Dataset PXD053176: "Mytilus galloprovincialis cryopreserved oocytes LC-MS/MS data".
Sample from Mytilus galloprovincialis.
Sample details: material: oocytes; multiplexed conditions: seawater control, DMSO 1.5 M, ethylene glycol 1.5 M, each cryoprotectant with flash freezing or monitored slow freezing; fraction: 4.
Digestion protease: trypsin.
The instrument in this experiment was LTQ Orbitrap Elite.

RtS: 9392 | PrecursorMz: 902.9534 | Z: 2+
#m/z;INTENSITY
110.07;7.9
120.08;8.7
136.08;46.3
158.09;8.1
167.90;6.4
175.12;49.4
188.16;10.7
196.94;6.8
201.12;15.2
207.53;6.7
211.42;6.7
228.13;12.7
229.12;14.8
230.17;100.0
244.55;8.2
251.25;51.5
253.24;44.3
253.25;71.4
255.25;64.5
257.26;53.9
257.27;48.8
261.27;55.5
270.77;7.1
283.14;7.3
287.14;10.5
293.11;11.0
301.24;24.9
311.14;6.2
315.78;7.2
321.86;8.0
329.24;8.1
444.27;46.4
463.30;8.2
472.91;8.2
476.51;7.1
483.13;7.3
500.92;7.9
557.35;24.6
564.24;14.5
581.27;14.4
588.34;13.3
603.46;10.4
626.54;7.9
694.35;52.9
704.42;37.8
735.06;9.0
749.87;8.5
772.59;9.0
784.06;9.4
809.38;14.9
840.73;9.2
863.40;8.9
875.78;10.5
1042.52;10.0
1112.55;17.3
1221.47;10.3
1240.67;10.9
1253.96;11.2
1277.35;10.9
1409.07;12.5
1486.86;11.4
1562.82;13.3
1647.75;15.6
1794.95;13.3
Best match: (tmt)-VDIFYEDLNYER
How sure: 99%
Calculated mass: 1803.8882 Da
Precursor mass error: +2.2 ppm
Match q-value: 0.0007
Protein match: Uncharacterized protein (MGAL_10B019218, A0A8B6FS62)
Position in protein: 77-88
Species: Mytilus galloprovincialis
Observed mass: 1803.892 Da
Residues the ladder does not order: Y5-E6, N9-E11
Annotated peaks: 175.12 y1+ +R, 581.27 y4+ +NYE, 694.35 y5+ +L, 809.38 y6+ +D, 329.24 b1+ +(tmt)-V, 444.27 b2+ +D, 557.35 b3+ +I, 704.42 b4+ +F, 158.09 y1-NH3+, 287.14 y2-NH3+, 564.24 y4-NH3+, 301.24 a1+, 120.08 Imm-F, 136.08 Imm-Y, 230.17 cleaved tag